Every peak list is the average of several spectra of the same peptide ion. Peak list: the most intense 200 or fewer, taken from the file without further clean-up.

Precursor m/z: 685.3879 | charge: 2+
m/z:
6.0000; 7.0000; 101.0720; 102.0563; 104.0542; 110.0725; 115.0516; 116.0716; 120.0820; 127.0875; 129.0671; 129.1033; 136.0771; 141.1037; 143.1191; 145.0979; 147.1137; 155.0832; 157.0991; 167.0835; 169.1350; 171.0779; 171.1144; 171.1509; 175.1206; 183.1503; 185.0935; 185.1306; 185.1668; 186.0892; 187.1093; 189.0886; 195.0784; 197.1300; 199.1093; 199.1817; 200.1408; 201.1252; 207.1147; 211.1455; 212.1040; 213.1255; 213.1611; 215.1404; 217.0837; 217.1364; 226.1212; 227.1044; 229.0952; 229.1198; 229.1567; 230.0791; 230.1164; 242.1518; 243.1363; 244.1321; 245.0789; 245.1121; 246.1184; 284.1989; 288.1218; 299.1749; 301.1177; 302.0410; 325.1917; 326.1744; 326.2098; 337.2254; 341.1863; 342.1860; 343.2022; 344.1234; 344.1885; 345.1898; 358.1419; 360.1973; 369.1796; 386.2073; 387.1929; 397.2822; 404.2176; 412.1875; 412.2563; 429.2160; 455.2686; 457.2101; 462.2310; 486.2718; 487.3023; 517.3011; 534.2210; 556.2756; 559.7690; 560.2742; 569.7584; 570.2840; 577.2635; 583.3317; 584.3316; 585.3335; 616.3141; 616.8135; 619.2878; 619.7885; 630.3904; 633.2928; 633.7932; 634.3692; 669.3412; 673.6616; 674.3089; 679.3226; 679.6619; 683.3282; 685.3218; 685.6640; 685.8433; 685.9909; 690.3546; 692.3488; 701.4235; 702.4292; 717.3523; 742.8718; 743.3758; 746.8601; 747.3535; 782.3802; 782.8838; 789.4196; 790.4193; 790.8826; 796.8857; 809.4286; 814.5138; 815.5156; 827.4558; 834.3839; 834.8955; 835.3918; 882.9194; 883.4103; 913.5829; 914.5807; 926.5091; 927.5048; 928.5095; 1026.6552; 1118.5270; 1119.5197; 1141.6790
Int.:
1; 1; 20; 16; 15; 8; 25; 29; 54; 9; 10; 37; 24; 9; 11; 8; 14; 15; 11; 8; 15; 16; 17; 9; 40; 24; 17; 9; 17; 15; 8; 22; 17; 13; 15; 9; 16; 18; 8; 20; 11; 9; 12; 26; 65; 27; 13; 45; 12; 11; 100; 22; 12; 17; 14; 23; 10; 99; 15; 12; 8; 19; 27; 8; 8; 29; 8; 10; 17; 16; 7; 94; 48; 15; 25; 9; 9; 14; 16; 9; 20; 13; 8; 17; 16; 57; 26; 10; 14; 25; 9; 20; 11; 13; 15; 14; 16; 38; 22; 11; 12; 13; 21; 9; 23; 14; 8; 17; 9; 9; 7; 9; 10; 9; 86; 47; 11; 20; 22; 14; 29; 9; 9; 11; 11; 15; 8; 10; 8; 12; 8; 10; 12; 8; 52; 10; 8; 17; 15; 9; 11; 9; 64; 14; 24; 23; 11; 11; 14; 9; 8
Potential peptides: {"(carb)-ANDIVIALLQEK": "high"}
Modifications: carbamylation on the N-terminus
Calculated monoisotopic mass: 1368.7613 Da
Intensity explained: 22%
Bond coverage: 10 of 11
Explained peaks:
* 344.1234 = b3
* 913.5829 = y8
* 457.2101 = b4
* 814.5138 = y7
* 129.1033 = y1-H2O
* 701.4235 = y6
* 517.3011 = y4
* 115.0516 = b1
* 630.3904 = y5
* 101.0720 = imm(Q)
* 404.2176 = y3
* 556.2756 = b5
* 429.2160 = a4
* 387.1929 = y3-NH3
* 102.0563 = imm(E)
* 147.1137 = y1
* 914.5807 = y8 isotope
* 386.2073 = y3-H2O
* 229.0952 = b2
* 284.1989 = int(VIA)
* 1026.6552 = y9
* 815.5156 = y7 isotope
* 397.2822 = int(IVIA)
* 702.4292 = y6 isotope
* 1141.6790 = y10

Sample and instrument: Source species: Escherichia coli. The method of fragmentation was HCD.